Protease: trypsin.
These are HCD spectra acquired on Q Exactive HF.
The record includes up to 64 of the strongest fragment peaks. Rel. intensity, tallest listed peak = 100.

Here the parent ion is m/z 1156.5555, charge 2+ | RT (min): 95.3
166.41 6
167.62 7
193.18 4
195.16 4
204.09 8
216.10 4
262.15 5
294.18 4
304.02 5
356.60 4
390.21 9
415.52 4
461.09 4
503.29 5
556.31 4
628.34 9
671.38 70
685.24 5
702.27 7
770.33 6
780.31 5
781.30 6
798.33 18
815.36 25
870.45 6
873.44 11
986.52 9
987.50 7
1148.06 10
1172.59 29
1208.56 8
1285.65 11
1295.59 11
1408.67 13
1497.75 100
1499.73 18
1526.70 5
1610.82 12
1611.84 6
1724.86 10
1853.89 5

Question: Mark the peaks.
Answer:
216.10	a3
262.15	y2
390.21	y3
503.29	y4
556.31	y5-H2O
671.38	y6
685.24	b7-NH3
702.27	b7
798.33	b8-NH3
815.36	b8
873.44	y8
986.52	y9
1148.06	parent-NH3++
1172.59	y11
1285.65	y12
1497.75	y14
1526.70	b15
1610.82	y15
1724.86	y16
1853.89	y17

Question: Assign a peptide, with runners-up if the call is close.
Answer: ADGSQENLPDLGELSDPALQSR
Estimated confidence: 99%